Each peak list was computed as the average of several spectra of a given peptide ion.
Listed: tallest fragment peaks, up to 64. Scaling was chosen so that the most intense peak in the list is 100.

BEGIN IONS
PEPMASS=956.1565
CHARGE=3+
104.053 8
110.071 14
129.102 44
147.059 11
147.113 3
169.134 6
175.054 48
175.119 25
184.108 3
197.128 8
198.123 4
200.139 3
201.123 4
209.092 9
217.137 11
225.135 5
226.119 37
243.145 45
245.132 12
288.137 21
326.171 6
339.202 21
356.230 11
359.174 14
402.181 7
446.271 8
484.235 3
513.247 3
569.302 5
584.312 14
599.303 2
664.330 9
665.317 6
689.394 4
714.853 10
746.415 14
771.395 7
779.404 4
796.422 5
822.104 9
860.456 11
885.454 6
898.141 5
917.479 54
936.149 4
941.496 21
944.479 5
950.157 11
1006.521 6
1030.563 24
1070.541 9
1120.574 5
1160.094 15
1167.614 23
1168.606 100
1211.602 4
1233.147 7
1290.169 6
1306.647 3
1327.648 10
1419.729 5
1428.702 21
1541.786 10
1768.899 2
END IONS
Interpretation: MLNK(co2)PVEELNIITC(cam)HLGNGGSVSAIR - 0.99
Modifications: carboxylation on K4 and carbamidomethylation on C14
Theoretical neutral mass: 2865.4477 Da
Intensity explained: 57%
Cleavages seen: 17 of 25
Order not shown by the fragments: M1-L2, P5-V6, N10-I11, G20-V22, S23-I25
Peak annotations: 175.12: y1, 446.27: y4, 689.39: y7, 746.42: y8, 860.46: y9, 917.48: y10, 1030.56: y11, 1167.61: y12, 584.31: y12 2+, 1327.65: y13, 664.33: y13 2+, 1428.70: y14, 714.85: y14 2+, 1541.79: y15, 771.40: y15 2+, 1768.90: y17, 941.50: y18 2+, 1070.54: y20 2+, 1168.61: y22 2+, 245.13: b2, 359.17: b3, 1160.09: y22-NH3 2+, 513.25: b4-H2O, 484.24: b8-H2O 2+, 217.14: a2, 950.16: parent-H2O 3+, 169.13: internal PV-CO, 197.13: internal PV, 326.17: internal PVE, 104.05: immonium M, 110.07: immonium H

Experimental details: Sampled organism(s): Escherichia coli. The fragments were produced by HCD.